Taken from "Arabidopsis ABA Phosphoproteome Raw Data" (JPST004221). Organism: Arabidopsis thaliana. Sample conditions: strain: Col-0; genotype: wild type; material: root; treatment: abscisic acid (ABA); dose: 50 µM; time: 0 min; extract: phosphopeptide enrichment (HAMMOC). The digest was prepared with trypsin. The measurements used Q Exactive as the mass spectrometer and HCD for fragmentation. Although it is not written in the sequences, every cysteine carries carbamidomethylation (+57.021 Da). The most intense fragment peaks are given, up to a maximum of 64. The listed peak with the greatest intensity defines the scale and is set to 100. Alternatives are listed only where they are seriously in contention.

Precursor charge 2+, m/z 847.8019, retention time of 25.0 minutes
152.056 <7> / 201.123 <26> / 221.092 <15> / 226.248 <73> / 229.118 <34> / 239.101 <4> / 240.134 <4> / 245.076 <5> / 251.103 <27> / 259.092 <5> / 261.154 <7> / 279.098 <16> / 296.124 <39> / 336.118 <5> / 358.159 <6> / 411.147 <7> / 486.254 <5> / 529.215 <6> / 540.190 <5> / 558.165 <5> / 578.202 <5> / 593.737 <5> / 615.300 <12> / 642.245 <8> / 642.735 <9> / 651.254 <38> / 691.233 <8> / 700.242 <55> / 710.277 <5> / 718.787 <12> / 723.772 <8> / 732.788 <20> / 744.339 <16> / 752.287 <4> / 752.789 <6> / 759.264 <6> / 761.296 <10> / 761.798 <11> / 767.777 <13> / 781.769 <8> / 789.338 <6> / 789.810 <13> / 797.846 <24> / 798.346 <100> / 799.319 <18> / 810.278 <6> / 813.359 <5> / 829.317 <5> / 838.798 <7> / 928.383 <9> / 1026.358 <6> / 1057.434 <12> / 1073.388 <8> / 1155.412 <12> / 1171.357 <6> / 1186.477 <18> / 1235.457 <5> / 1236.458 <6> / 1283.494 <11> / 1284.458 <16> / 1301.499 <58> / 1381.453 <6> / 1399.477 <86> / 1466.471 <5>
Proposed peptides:
- VEEKEES[+79.9663]DEEDYGG (confident, 99%)
Modifications: phosphorylation on S7 | Elemental formula: C65H96N15O36P | Precursor error: +0.7 ppm | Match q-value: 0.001 | Observed mass: 1693.589 Da | Order taken from the database: V1-E2, S7-D8
Identified fragments: a_2 at 201.123; internal YG at 221.092; b_2 at 229.118; internal DE at 245.076; internal DY-CO at 251.103; internal EE at 259.092; internal DY at 279.098; y_3 at 296.124; internal DYG at 336.118; b_3 at 358.159; y_4 at 411.147; b_4 at 486.254; b_9-H3PO4(2+) at 529.215; y_5 at 540.190; b_9(2+) at 578.202; b_10-H3PO4(2+) at 593.737; b_5 at 615.300; b_10(2+) at 642.735; b_11-H3PO4(2+) at 651.254; b_11-H2O(2+) at 691.233; b_11(2+) at 700.242; b_12-H3PO4(2+) at 732.788; b_6 at 744.339; b_13-H3PO4(2+) at 761.296; b_13-H3PO4(2+) 13C at 761.798; b_12(2+) at 781.769; b_13(2+) at 810.278; b_7-H3PO4 at 813.359; p-H2O(2+) at 838.798; b_8-H3PO4 at 928.383; b_8 at 1026.358; b_9-H3PO4 at 1057.434; b_9 at 1155.412; b_10-H3PO4 at 1186.477; b_10 at 1284.458; b_11-H3PO4 at 1301.499; b_11-H2O at 1381.453; b_11 at 1399.477; y_12 at 1466.471